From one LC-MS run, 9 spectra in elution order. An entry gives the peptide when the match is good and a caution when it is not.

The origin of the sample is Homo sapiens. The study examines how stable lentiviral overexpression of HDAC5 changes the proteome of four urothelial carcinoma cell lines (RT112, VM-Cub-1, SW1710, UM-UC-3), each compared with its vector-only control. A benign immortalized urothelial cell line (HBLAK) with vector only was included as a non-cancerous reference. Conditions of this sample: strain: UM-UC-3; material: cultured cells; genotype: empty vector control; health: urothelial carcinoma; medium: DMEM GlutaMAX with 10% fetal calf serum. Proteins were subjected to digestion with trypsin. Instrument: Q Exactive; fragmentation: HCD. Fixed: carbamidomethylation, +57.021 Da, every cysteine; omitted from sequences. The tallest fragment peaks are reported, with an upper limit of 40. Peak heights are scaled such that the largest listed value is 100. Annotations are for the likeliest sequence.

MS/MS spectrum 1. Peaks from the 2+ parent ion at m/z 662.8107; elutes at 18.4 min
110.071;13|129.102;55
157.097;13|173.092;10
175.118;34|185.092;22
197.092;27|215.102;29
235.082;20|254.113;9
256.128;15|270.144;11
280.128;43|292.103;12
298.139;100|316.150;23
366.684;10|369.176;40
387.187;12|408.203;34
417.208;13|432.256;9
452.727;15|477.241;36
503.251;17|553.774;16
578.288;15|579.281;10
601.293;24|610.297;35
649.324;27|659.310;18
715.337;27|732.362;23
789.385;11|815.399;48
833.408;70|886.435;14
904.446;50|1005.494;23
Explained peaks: none
Match: no peptide assigned
Precursor neutral mass: 1323.607 Da

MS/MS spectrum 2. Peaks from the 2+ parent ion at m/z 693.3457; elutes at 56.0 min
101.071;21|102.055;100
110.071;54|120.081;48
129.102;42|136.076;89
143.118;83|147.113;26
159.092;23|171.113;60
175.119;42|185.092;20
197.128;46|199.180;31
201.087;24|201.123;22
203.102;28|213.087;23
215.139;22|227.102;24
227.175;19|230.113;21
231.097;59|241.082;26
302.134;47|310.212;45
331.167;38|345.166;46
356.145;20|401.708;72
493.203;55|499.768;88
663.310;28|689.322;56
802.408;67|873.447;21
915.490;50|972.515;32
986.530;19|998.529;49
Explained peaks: none
Match: unassigned
Precursor neutral mass: 1384.677 Da

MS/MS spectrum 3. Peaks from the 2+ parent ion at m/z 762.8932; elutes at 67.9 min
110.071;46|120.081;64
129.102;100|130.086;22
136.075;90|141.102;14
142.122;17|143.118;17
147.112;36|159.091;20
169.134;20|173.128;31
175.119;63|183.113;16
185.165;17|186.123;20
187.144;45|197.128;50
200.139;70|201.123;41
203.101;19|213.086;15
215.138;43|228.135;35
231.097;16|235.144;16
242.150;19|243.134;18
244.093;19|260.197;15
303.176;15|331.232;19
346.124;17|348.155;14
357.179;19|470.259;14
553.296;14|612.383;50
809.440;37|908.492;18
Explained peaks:
imm. F	120.081
y_1-H2O	129.102
y_1-NH3	130.086
y_1	147.112
a_2	187.144
b_2-H2O	197.128
b_2	215.138
y_2	260.197
y_3	331.232
int TED	346.124
int FEA	348.155
y_7	809.440
y_8	908.492
Match: ITEDSAVTTFEALK
Certainty: 90%
Could also be: none found
Chemical formula: C67H109N15O25
Intensity explained: 39%
Backbone bonds with an ion: 6 of 13
From protein: E3 ubiquitin-protein ligase RNF220 (RNF220, Q5VTB9)
Precursor neutral mass: 1523.772 Da

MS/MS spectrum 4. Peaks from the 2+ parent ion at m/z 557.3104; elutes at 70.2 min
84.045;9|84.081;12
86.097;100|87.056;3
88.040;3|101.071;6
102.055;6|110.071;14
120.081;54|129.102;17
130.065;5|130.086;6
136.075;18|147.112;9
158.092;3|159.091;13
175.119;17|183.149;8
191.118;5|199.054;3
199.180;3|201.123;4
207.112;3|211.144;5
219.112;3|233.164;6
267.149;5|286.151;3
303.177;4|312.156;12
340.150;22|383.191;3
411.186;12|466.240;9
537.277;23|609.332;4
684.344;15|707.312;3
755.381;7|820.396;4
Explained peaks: none
Match: not identified
Precursor neutral mass: 1112.606 Da

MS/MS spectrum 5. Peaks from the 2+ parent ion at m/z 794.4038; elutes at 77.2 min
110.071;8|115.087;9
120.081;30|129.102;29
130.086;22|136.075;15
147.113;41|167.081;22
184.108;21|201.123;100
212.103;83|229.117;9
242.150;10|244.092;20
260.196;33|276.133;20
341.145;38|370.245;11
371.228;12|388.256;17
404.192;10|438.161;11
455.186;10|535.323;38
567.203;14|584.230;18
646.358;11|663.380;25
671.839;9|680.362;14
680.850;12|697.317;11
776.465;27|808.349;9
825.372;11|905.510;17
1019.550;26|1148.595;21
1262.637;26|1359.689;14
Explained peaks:
imm. F	120.081
y_1-H2O	129.102
y_1-NH3	130.086
y_1	147.113
int PN-CO	184.108
a_2	201.123
int PN	212.103
b_2	229.117
int LQ	242.150
int NE	244.092
y_2	260.196
int QF	276.133
int PNE	341.145
y_3-H2O	370.245
y_3-NH3	371.228
y_3	388.256
int QFQ	404.192
int PNEN	455.186
y_4	535.323
int PNENE	584.230
y_5-NH3	646.358
y_5	663.380
y_11-NH3++	671.839
int PNENEL	697.317
y_6	776.465
y_7	905.510
y_8	1019.550
y_9	1148.595
y_10	1262.637
y_11	1359.689
Match: DIPNENELQFQIK
Certainty: 99%
Could also be: none found
Chemical formula: C70H110N18O24
Intensity explained: 86%
Backbone bonds with an ion: 11 of 12
From protein: AP-2 complex subunit beta (AP2B1, P63010)
Precursor neutral mass: 1586.793 Da

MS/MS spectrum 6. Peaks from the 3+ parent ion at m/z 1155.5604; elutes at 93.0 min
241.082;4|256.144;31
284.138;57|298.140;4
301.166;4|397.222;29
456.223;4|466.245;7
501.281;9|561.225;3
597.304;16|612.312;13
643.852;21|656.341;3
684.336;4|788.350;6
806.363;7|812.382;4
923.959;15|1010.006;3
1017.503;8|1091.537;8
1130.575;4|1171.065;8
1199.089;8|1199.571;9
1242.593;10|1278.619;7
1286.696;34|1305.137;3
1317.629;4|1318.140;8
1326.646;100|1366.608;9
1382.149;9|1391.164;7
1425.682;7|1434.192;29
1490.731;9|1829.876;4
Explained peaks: none
Match: unidentified
Precursor neutral mass: 3463.659 Da

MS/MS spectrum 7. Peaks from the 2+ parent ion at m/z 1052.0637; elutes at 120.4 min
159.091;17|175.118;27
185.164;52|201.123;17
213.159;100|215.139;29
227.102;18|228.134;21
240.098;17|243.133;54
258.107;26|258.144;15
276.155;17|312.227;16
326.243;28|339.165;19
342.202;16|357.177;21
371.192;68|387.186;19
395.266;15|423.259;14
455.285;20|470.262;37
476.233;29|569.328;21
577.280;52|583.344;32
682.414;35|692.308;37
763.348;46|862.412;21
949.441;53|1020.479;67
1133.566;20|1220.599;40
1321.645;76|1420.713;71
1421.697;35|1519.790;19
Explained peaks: none
Match: none found
Precursor neutral mass: 2102.113 Da

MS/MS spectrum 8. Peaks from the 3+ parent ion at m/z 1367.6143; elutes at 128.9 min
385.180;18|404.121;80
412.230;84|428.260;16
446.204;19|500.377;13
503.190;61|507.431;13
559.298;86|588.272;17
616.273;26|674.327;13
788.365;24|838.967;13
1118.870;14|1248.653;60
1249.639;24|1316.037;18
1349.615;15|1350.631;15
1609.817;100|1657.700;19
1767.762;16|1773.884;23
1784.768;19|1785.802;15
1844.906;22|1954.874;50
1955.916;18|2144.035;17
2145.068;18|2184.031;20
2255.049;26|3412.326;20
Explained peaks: none
Match: no peptide assigned
Precursor neutral mass: 4099.821 Da

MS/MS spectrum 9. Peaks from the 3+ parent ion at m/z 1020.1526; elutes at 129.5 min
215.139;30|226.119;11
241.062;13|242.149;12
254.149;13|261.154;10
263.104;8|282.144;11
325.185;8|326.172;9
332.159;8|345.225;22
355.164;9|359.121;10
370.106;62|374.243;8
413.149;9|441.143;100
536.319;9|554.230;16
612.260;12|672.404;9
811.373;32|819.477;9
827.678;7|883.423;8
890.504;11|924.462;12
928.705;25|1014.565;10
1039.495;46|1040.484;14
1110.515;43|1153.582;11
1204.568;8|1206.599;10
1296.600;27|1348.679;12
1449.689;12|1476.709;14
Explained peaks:
a_3	254.149
b_3	282.144
y_5++	326.172
y_4	536.319
b_6	612.260
y_6	811.373
y_7	924.462
y_8	1039.495
y_9	1110.515
b_21++	1204.568
y_10	1296.600
b_13	1449.689
Match: [Gln->pyro-Glu]-QGIENSPYVHLLDANQWADICDIFTR
Certainty: 90%
Could also be: none found
Chemical formula: C136H200N36O43S
Intensity explained: 33%
Backbone bonds with an ion: 10 of 25
From protein: E3 ubiquitin-protein transferase RMND5A (RMND5A, Q9H871)
Precursor neutral mass: 3057.436 Da